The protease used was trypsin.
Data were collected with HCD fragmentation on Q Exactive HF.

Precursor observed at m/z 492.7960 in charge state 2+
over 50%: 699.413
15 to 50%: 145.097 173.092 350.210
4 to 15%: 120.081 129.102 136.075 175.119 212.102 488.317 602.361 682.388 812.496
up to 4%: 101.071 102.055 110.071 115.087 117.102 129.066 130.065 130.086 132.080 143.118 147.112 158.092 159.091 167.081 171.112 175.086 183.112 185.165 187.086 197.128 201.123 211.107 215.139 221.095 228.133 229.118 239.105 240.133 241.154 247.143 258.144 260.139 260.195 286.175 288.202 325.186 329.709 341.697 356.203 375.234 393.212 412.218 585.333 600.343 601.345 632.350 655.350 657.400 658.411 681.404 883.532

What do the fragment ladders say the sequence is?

Precursor: m/z 492.7960; charge: 2+; neutral mass: 983.577 Da.

y series, read from the C-terminus, starting from water plus a proton (19.018):
y1 175.119: +156.101 = R
y2 288.202: +113.083 = L/I
y3 375.234: +87.032 = S
y4 488.317: +113.083 = L/I
y5 602.361: +114.044 = N
y6 699.413: +97.052 = P
y7 812.496: +113.083 = L/I
y8 883.532: +71.036 = A
Delta mass, final y ion to intact peptide (MH+): 101.05 = T

b ions: N-terminus first, starting mass one proton (1.007):
b2 173.092: +172.085 = a gap, perhaps A + T
b3 286.175: +113.083 = L/I

Calculated mass 983.576 Da; matched peptide TAIPNLSLR. The ladders do not distinguish L from I.

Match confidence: 99%
Peak assignments: a2 at 145.097, y1-NH3 at 158.092, b2 at 173.092, y1 at 175.119, LS-H2O internal at 183.112, LS internal at 201.123, PN internal at 212.102, NL internal at 228.133, b3 at 286.175, y2 at 288.202, IPN internal at 325.186, y6-NH3 2+ at 341.697, y6 2+ at 350.210, y3 at 375.234, PNLS internal at 412.218, y4 at 488.317, y5-NH3 at 585.333, y5 at 602.361, y6-H2O at 681.404, y6-NH3 at 682.388, y6 at 699.413, y7 at 812.496, y8 at 883.532